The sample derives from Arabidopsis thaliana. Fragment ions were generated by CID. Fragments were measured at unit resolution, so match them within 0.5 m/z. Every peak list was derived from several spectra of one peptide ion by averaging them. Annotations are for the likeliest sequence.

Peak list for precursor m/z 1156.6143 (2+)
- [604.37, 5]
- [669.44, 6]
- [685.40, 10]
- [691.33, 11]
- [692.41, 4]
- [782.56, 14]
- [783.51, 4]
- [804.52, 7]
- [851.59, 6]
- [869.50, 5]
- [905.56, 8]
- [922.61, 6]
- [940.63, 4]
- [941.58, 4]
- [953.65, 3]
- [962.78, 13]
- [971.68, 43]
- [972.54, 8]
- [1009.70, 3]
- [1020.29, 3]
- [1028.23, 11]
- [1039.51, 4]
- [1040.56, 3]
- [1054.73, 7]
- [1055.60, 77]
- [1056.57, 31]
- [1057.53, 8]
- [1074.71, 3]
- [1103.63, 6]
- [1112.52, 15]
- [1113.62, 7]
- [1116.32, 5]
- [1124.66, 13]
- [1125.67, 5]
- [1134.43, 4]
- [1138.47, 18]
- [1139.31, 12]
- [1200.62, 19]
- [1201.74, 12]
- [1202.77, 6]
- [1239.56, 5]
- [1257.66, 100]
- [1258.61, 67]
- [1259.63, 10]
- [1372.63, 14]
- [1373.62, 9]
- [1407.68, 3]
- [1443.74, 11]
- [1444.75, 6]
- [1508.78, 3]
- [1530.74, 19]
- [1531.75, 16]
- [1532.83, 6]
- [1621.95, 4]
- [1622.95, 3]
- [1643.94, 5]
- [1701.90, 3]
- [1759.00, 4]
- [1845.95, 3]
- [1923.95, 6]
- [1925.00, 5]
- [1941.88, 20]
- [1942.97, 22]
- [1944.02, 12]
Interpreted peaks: y6 (604.37); y7 +S (691.33); y8 +L (804.52); y9 +T (905.56); y11 +PT (1103.63); y12 +P (1200.62); y13 +G (1257.66); y14 +D (1372.63); y15 +A (1443.74); y16 +S (1530.74); y17 +I (1643.94); y21 (1941.88); y21²⁺ (971.68); y22²⁺ +L (1028.23); b6 (669.44); b7 +I (782.56); b8 +S (869.50); b9 +A (940.63); b10 +D (1055.60); b11 +G (1112.52); b14 +PPT (1407.68); b15 +T (1508.78); b16 +L (1621.95); y13-H2O (1239.56); b8-H2O (851.59); b9-H2O (922.61); y7 isotope (692.41); b7 isotope (783.51); b10 isotope (1056.57); b11 isotope (1113.62); y12 isotope (1201.74); y13 isotope (1258.61); y14 isotope (1373.62); y15 isotope (1444.75); y16 isotope (1531.75); b16 isotope (1622.95); y21 isotope (1942.97)
Peptide matches: {"(itraq4)-LLPSGGISADGPPTTLSGTGVDR": "99%"}
Elemental formula: C96[13C]3H166N27[15N]O35 | Intensity explained: 77% | Backbone bonds with an ion: 13 of 22 | From protein: Protein TOC75-3, chloroplastic (TOC75-3, Q9STE8) | Protein's organism: Arabidopsis thaliana | Order taken from the database: P3-G6, P13-T14, G18-R23